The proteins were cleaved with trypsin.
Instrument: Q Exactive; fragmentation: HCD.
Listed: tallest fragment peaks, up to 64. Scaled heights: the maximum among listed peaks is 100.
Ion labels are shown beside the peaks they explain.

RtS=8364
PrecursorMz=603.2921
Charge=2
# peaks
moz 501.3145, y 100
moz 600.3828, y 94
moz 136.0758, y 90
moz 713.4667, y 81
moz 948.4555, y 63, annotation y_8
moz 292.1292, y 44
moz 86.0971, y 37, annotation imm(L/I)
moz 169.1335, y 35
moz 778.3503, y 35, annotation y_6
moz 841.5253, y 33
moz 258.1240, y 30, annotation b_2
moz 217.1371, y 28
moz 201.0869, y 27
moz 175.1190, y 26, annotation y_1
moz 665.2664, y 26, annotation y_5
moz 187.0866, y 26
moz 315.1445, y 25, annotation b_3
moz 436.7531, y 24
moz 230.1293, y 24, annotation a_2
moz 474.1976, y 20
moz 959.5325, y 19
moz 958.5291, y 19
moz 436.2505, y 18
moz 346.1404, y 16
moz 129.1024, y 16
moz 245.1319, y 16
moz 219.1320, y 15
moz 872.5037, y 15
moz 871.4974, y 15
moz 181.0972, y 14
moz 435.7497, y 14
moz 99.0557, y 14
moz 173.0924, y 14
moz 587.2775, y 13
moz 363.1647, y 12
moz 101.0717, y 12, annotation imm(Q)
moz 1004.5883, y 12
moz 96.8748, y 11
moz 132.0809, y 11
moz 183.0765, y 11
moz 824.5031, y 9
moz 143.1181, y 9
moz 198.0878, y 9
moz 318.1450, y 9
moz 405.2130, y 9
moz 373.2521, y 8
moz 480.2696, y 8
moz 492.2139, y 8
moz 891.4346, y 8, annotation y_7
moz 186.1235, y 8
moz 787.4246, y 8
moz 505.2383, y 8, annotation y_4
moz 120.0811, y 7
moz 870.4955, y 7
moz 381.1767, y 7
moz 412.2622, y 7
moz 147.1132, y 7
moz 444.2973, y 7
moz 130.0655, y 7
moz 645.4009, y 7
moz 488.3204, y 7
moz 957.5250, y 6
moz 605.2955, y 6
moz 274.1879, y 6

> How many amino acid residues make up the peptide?
10 residues long.

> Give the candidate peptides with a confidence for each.
AWGLLC[Carbamidomethyl]DQSR (confidence 99%)
Apparently also in the isolation window: EAYQLVGAVVR [z=2] - 201.0869 b_2, 274.1879 y_2, 501.3145 y_5, 600.3828 y_6, 605.2955 b_5, 713.4667 y_7, 841.5253 y_8, 1004.5883 y_9